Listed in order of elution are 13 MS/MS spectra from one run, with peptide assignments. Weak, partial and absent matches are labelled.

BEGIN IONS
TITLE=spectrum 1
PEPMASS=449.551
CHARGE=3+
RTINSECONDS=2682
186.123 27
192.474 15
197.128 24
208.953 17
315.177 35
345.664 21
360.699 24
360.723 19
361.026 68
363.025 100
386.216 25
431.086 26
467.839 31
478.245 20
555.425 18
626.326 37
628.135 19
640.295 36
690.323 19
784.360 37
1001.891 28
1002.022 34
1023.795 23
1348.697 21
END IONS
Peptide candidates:
1. QLGKDDPDVM[+15.9949]GR 60%
Neutral mass: 1345.631 Da
Peaks accounted for: y3-CH4SO 315.177 | y6(2+) 345.664 | y4 478.245 | y6-CH4SO 626.326 | b6-NH3 640.295 | y6 690.323

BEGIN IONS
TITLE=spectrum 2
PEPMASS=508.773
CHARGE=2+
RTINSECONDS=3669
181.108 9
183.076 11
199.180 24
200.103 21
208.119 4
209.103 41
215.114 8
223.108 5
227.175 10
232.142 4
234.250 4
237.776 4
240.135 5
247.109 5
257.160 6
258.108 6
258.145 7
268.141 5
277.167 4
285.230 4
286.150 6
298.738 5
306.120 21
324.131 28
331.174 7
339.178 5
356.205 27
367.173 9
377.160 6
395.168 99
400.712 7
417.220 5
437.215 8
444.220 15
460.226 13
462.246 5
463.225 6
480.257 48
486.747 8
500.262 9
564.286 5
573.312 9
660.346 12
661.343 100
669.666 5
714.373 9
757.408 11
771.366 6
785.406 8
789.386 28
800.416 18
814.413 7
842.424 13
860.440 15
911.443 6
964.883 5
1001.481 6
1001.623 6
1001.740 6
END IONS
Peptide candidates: no reliable match
Neutral mass: 1015.531 Da

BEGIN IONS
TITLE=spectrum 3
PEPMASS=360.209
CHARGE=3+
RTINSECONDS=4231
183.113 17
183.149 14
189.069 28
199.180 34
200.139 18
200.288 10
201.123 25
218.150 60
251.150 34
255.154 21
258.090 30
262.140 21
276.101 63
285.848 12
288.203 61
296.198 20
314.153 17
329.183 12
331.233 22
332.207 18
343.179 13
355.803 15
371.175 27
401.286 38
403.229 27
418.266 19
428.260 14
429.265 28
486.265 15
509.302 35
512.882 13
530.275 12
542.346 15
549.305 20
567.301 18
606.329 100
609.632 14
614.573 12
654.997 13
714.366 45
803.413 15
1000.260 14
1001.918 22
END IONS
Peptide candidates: unknown
Neutral mass: 1077.605 Da

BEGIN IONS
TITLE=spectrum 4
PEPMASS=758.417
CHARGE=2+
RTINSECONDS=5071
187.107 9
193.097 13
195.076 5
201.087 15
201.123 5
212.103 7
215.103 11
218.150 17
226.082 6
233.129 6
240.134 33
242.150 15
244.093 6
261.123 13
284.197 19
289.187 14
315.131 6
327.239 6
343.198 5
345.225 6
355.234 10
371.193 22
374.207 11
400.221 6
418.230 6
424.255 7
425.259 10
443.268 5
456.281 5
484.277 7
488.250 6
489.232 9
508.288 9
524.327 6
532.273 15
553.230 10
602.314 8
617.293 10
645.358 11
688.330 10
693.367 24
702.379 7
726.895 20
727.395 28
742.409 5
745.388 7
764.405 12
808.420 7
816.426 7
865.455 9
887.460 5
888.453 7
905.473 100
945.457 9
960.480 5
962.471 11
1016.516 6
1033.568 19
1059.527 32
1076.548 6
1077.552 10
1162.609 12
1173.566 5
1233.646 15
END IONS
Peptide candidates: no confident match
Neutral mass: 1514.819 Da
Some peaks fit a peptide that may have been co-isolated: IGIAEKPYLNEAAK, 2+, precursor 758.92. Ions: y2 218.150 | b3 284.197 | y3 289.187 | b4 355.234 | y4 418.230 | b5 484.277 | y5 532.273 | y6 645.358 | y7 808.420 | y8 905.473 | y9 1033.568 | y10 1162.609 | y11 1233.646

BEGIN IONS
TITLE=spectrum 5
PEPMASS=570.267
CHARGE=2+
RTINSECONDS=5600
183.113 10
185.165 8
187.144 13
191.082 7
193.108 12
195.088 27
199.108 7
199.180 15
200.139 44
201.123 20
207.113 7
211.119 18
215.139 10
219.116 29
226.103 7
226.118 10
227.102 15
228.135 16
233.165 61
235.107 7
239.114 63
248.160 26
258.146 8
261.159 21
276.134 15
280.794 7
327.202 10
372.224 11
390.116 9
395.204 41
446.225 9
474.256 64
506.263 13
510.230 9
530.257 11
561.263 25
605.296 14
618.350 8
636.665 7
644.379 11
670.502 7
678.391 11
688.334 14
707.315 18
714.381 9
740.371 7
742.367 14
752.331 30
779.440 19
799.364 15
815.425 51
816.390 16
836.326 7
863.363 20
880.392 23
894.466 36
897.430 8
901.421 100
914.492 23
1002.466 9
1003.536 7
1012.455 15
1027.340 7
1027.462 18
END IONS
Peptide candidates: no peptide assigned
Neutral mass: 1138.519 Da
Some peaks fit a peptide that may have been co-isolated: IFQM[+15.9949]MPETK, 2+, precursor 570.77. Ions: y2 248.160 | b2 261.159 | y4 474.256 | y5 605.296 | y6 752.331 | y7 880.392 | y8 1027.462

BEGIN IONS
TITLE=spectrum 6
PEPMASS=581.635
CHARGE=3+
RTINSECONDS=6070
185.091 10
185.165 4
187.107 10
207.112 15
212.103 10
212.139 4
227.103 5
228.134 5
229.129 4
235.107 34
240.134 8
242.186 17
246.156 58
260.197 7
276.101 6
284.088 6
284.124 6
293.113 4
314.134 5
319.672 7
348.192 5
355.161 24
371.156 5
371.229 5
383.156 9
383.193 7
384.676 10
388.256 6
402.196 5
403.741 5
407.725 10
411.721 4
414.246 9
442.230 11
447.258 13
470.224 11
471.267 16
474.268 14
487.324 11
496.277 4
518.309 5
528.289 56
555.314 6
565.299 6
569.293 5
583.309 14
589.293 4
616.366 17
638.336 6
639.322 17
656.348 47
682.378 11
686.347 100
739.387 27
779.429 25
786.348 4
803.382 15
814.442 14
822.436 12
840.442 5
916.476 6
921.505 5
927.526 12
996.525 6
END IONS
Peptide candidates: no confident match
Neutral mass: 1741.883 Da

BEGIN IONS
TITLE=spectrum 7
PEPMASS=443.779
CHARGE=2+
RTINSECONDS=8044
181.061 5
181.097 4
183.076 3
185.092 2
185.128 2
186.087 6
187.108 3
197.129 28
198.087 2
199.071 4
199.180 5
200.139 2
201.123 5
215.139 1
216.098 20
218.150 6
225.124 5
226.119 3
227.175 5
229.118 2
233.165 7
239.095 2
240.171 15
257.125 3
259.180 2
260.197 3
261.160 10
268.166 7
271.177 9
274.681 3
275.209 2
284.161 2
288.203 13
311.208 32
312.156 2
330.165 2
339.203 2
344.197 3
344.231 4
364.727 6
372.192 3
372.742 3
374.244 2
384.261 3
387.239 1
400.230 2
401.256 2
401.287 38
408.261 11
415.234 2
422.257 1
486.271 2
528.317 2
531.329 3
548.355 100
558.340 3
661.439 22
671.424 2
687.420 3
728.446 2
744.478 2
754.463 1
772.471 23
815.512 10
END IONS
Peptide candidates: no peptide assigned
Neutral mass: 885.543 Da

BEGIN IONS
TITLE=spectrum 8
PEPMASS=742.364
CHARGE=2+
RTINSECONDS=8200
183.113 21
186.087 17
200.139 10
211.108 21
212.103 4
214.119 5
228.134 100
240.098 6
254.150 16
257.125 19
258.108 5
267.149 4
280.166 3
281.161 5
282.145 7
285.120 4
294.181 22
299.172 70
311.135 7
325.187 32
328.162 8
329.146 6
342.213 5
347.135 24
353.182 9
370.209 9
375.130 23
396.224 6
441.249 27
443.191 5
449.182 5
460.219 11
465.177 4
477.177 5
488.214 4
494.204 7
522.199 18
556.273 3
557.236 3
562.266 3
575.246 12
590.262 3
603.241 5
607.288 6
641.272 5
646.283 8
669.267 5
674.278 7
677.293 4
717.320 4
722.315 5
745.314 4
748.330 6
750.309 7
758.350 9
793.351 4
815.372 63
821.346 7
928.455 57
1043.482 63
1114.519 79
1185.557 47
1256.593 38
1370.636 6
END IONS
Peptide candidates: none found
Neutral mass: 1482.713 Da

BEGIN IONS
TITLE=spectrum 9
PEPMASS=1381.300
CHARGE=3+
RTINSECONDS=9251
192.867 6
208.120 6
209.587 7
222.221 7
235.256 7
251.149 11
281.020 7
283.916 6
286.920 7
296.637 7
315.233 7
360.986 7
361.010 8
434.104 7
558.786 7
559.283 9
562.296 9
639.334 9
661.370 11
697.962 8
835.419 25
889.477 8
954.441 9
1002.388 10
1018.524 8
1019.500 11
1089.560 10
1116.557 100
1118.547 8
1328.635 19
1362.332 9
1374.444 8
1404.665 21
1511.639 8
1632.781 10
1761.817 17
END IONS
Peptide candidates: unassigned
Neutral mass: 4140.878 Da
Some peaks fit a peptide that may have been co-isolated: IHPDVVLDEADEALDEPNYNNFNTSPDPPSPYADLEK, 3+, precursor 1380.96. Ions: b2 251.149 | b5 562.296 | b6 661.370 | y7 835.419 | b8 889.477 | b9 1018.524 | y9 1019.500 | b10 1089.560 | y10 1116.557 | y12 1328.635 | b13 1404.665 | b15 1632.781 | b16 1761.817

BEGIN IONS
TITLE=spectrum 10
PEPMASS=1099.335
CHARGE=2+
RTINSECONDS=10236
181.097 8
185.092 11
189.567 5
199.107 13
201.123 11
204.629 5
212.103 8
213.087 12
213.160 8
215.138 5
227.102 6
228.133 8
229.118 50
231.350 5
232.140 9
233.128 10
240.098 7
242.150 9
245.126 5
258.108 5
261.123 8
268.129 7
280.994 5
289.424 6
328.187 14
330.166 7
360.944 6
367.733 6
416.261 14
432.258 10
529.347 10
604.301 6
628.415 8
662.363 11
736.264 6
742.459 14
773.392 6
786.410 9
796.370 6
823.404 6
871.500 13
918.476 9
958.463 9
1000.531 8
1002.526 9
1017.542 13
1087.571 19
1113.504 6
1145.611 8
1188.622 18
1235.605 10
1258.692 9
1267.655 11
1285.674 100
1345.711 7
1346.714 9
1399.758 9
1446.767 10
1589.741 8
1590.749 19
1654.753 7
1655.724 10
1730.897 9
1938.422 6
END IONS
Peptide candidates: none found
Neutral mass: 2196.655 Da

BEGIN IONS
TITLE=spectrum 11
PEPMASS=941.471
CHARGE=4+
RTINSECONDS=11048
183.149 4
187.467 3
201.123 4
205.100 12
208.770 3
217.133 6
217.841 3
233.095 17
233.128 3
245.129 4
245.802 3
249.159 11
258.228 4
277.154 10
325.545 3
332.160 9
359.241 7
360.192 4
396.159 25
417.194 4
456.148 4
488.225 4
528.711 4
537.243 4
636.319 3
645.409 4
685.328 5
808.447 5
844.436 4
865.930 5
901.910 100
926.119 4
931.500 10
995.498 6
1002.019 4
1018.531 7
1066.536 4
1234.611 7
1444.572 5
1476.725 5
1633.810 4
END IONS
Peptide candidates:
1. TMYIIPFSMGPLGSHIAHIGVEITDSPYVVTNM[+15.9949]R 60%
Neutral mass: 3761.855 Da
Peaks accounted for: a2 205.100 | b2 233.095 | b3 396.159 | y4 537.243 | y5 636.319 | y8-CH4SO 931.500 | y8 995.498 | y9-CH4SO 1018.531 | y11-CH4SO 1234.611 | y13-CH4SO 1476.725

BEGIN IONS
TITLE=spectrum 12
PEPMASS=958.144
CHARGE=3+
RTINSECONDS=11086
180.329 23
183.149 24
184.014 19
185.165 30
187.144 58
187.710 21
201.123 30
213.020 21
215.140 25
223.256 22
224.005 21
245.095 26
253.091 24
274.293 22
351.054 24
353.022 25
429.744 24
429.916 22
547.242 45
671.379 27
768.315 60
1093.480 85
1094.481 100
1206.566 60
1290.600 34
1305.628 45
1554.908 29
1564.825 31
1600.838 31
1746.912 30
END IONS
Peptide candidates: no peptide assigned
Neutral mass: 2871.410 Da

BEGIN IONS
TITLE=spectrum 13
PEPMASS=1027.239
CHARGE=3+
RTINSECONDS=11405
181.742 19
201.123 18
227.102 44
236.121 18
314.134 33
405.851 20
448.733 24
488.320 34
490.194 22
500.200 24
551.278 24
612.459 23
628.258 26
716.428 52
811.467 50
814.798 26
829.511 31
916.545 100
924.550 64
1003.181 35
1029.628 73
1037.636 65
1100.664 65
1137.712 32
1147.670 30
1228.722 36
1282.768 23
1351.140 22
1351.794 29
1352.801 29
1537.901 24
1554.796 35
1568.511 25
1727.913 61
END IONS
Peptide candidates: none found
Neutral mass: 3078.695 Da
Some peaks fit a peptide that may have been co-isolated: KLGVDINALLVSQPESGEQALSIVETLVR, 3+, precursor 1026.90. Ions: y4 488.320 | y6 716.428 | b8 811.467 | y7 829.511 | y8 916.545 | b9 924.550 | y9 1029.628 | b10 1037.636 | y10 1100.664 | y11 1228.722 | b13 1351.794 | y16 1727.913

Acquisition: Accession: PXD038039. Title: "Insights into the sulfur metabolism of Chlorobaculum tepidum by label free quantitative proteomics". Species: Chlorobaculum tepidum TLS. Experimental condition: material: whole cell lysate; time: 20 hours post incubation. Digest: trypsin. Dissociation method: HCD.